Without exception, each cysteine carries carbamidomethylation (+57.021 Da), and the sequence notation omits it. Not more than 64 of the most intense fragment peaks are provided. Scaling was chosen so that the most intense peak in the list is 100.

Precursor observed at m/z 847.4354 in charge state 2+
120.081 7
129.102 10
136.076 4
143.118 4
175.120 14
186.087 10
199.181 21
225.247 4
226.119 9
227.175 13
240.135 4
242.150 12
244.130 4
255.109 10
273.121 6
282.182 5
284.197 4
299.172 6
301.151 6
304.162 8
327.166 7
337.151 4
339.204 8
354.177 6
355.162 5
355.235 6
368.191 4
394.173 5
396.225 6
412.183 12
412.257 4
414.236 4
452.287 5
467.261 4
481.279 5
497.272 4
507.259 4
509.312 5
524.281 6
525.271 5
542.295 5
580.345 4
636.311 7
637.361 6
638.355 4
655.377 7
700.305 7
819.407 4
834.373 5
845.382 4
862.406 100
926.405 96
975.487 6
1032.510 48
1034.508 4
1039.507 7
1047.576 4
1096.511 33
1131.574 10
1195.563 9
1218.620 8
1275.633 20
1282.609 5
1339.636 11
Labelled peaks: 175.120 y1+, 700.305 y6+, 926.405 y8+, 1096.511 y10+, 1282.609 y12+, 1339.636 y13+, 227.175 b2+, 355.235 b3+, 412.257 b4+, 655.377 b7+, 636.311 y6-CH4SO+, 862.406 y8-CH4SO+, 975.487 y9-CH4SO+, 1032.510 y10-CH4SO+, 1131.574 y11-CH4SO+, 1218.620 y12-CH4SO+, 1275.633 y13-CH4SO+, 481.279 b5-H2O+, 580.345 b6-H2O+, 637.361 b7-H2O+, 638.355 b7-NH3+, 199.181 a2+, 226.119 int. GSV-H2O, 244.130 int. GSV, 255.109 int. QGS-H2O, 273.121 int. QGS, 299.172 int. LQG, 301.151 int. GSVG, 136.076 imm(Y)
Top candidate: ILQGSVGIPETGGM(ox)YR
Estimated confidence: confident
PTMs: oxidation on M14 | Monoisotopic mass: 1692.8505 Da | Mass error: +3.4 ppm | Intensity explained: 71% | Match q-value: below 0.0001 | Protein: Uncharacterized protein (OGH68_19295, A0ABY6IBS1) | Location: 90-105

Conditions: Sample source (organism): Streptomyces peucetius subsp. caesius. Cleavage enzyme: trypsin. Recorded with HCD fragmentation (instrument: Q Exactive HF).